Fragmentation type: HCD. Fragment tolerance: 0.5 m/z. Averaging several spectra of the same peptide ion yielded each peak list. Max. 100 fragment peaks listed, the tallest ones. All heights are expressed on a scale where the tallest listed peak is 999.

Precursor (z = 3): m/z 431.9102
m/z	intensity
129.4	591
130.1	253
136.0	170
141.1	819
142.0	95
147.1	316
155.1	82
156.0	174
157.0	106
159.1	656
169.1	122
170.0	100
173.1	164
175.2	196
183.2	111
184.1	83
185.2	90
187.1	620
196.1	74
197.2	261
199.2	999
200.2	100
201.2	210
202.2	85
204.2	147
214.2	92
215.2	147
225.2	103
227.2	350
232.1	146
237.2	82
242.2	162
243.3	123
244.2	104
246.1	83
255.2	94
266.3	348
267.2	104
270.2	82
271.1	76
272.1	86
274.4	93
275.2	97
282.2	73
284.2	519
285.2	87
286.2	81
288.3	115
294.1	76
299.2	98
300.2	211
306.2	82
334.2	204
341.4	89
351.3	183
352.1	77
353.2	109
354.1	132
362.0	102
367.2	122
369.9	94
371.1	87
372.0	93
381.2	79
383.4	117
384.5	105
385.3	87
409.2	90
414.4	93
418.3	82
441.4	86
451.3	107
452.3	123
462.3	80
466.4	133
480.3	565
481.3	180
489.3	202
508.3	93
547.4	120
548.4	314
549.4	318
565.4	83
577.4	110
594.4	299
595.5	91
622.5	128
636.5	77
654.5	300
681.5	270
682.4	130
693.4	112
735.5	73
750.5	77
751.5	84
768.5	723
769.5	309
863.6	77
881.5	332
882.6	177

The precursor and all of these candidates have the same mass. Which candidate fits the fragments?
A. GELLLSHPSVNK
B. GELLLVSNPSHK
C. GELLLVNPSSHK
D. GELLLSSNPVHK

The answer is D. Match counts for b and y ions: 10 for A, 9 for B, 9 for C and 13 for D.

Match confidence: 0.99
Fragment annotation:
  768.5 y7+
  159.1 a2+
  187.1 b2+
  480.3 y4+
  284.2 y2+
  266.3 y2-H2O+
  881.5 y8+
  147.1 y1+
  769.5 y7+ isotope
  594.4 y5+
  681.5 y6+
  300.2 b3+
  481.3 y4+ isotope
  882.6 y8+ isotope
  682.4 y6+ isotope
  169.1 b2-H2O+
  508.3 b5-H2O+
  595.5 y5+ isotope
  341.4 y6++
  441.4 y8++
  462.3 y4-H2O+
  863.6 y8-H2O+
  282.2 b3-H2O+